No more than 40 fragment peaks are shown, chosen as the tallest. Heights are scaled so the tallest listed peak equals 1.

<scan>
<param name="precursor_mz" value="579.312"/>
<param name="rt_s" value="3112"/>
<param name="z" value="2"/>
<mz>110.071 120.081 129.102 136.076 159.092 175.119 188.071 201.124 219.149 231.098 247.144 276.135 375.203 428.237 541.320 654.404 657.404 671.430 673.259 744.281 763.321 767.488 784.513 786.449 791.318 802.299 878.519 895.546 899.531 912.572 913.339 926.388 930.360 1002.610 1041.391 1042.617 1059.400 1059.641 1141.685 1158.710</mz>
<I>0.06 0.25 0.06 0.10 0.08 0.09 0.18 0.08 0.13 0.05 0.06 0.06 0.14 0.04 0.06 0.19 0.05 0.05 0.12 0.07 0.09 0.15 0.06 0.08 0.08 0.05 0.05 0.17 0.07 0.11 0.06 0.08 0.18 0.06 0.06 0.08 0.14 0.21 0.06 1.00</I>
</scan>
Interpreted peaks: 657.40 y5 | 786.45 y6 | 899.53 y7 | 231.10 a2
Possible identities: {"EELEQLQRL": "very likely, 90%"}
Modified residues: none; Elemental formula: C49H84N14O18; Theoretical neutral mass: 1156.6088 Da; Intensity explained: 5%; Bonds covered: 3 of 8; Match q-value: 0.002; Protein: Nesprin-1 (SYNE1, Q8NF91); Residues: 8461-8469; Taxon: Homo sapiens

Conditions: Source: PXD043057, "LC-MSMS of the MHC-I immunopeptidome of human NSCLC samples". The sample originates from Homo sapiens. Sample details: material: lung tumor tissue; clinical group: non-small cell lung carcinoma; extract: MHC class I immunoprecipitation (W6/32), eluted peptides. Enzyme: none (no digestion step). Instrument used: orbitrap.